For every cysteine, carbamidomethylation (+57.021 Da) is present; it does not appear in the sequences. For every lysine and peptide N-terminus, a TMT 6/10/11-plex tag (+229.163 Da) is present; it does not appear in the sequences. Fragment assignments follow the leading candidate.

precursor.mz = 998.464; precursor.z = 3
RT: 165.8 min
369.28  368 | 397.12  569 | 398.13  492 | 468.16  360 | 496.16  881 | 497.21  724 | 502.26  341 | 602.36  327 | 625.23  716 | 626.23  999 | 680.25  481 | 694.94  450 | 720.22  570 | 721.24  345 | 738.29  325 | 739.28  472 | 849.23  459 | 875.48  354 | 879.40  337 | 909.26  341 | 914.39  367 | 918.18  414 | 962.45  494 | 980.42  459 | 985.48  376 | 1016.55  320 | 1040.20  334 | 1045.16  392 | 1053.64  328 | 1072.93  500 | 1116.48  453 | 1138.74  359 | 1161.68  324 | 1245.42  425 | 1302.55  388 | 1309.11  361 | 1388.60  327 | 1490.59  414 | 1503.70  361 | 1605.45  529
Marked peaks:
ion	m/z
y5	720.22
y6 +E	849.23
y7 +L	962.45
y11	1388.60
y11^2+	694.94
y12 +D	1503.70
b6	914.39
b7 +A	985.48
b8 +M	1116.48
b9 +E	1245.42
b10 +G	1302.55
b12 +GM	1490.59
b17^2+	1016.55
b18^2+ +L	1072.93
y5 M+1	721.24
Possible peptides: {"APSENWAMEGGMDPESLLEGDDGK": 0.90}
Chemical formula: C121[13C]8H199N29[15N]2O46S2
Calculated monoisotopic mass: 2992.3836 Da
Explained intensity: 35%
Bonds covered: 10 of 23
Protein: DNA (cytosine-5)-methyltransferase 1 (DNMT1, P26358)
Organism: Homo sapiens
Precursor neutral mass: 2992.370 Da
Stretches of unproven order: A1-W6, G11-M12, P14-L17, G20-K24

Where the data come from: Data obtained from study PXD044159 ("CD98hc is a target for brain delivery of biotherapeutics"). Species sampled: Homo sapiens. Protease: trypsin. Spectra were acquired by CID fragmentation; the instrument was Orbitrap Fusion. The fragment scans are low resolution (about ±0.5 m/z).